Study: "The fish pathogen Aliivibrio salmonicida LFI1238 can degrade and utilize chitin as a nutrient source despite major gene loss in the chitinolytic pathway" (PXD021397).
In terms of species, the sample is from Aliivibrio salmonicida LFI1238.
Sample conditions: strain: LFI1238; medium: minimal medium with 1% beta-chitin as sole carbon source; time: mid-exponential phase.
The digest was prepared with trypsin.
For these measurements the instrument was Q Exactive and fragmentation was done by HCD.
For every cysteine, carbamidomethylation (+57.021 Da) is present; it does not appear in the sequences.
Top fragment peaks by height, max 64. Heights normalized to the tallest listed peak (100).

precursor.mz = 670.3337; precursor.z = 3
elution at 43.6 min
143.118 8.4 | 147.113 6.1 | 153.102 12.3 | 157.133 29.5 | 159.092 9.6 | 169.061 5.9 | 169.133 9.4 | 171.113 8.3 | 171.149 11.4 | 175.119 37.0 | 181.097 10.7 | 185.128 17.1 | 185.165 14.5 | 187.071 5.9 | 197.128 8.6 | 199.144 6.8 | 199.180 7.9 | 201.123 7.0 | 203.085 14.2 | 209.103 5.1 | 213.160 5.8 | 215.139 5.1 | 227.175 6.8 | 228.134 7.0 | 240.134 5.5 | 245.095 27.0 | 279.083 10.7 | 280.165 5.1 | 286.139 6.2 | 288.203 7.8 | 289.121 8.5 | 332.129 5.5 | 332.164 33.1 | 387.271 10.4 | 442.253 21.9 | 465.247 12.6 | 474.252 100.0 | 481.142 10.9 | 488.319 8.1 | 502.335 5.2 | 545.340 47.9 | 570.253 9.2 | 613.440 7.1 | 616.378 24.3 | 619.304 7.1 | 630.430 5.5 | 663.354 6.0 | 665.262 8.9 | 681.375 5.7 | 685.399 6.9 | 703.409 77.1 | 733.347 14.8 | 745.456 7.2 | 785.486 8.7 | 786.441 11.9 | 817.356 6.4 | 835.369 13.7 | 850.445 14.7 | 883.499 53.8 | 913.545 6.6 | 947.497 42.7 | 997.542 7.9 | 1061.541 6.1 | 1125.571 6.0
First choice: AIM[Oxidation]MSDLGLNPM[Oxidation]SAGTVIR
Confidence in the match: fairly high
Lower-ranked matches: none
Formula: C83H145N23O28S3
Error: +0.1 ppm
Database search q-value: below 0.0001
Protein match: Ribosome-recycling factor (frr, B6EK54)
Protein positions: 81-99
Taxon: Aliivibrio salmonicida
Neutral mass: 2007.979 Da
Ion assignments:
* 175.119 = y1
* 288.203 = y2
* 387.271 = y3
* 488.319 = y4
* 545.340 = y5
* 616.378 = y6
* 703.409 = y7
* 850.445 = y8
* 947.497 = y9
* 474.252 = y9(2+)
* 1061.541 = y10
* 185.128 = b2
* 332.164 = b3
* 665.262 = b6
* 835.369 = b8
* 685.399 = y7-18
* 786.441 = y8-64
* 883.499 = y9-64
* 442.253 = y9-64(2+)
* 465.247 = y9-18(2+)
* 997.542 = y10-64
* 817.356 = b8-18
* 157.133 = a2
* 143.118 = internal LG-28
* 171.113 = internal LG
* 185.165 = internal VI-28
* 201.123 = internal TV
* 213.160 = internal VI
* 228.134 = internal LN
* 245.095 = internal PM[Oxidation]
* 279.083 = internal M[Oxidation]M
* 286.139 = internal DLG
* 332.129 = internal PM[Oxidation]S
* 481.142 = internal M[Oxidation]MSD